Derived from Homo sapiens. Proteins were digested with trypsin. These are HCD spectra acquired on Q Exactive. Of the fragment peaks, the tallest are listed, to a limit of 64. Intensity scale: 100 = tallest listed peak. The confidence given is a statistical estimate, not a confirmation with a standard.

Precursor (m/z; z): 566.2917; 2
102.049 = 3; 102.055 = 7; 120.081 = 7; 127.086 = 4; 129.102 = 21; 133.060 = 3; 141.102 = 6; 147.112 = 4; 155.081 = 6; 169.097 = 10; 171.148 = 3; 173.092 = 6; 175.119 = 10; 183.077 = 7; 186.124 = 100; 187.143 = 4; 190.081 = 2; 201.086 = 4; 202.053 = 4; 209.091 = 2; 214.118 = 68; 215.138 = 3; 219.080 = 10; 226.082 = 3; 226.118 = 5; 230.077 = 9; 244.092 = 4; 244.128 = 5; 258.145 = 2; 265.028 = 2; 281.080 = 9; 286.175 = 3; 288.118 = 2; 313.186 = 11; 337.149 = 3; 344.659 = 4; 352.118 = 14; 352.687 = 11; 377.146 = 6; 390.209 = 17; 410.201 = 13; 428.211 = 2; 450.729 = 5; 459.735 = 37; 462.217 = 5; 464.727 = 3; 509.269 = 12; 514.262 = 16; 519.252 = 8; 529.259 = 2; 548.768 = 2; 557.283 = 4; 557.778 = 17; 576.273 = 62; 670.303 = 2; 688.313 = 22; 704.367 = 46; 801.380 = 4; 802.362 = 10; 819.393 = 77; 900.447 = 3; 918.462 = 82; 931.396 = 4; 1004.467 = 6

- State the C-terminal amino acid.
  R, that is, arginine.

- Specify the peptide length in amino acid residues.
  The peptide is 11 residues long.

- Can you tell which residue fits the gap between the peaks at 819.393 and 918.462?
  The difference is 99.069, which corresponds to valine (V), residue mass 99.068.

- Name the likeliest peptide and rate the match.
  * NVVDKGEGASR: near certain

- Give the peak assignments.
  Imm-E = 102.06; y_1 = 175.12; a_2 = 186.12; b_2 = 214.12; internal GEG-H2O = 226.08; internal GEG = 244.09; internal DK = 244.13; b_3 = 313.19; y_7++ = 352.69; y_4 = 390.21; y_8++ = 410.20; b_4 = 428.21; y_9-H2O++ = 450.73; y_9++ = 459.74; y_10++ = 509.27; y_5 = 519.25; parent-H2O++ = 557.28; parent-NH3++ = 557.78; y_6 = 576.27; y_7 = 704.37; y_8-H2O = 801.38; y_8-NH3 = 802.36; y_8 = 819.39; y_9-H2O = 900.45; y_9 = 918.46

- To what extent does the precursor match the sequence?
  Calculated m/z: 566.2913; error: +0.7 ppm.

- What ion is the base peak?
  m/z 186.124, ion a_2, the first 2 residues (NV), charge 1+, minus CO.

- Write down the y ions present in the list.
  y1, y4, y5, y6, y7, y8, y9 and y10.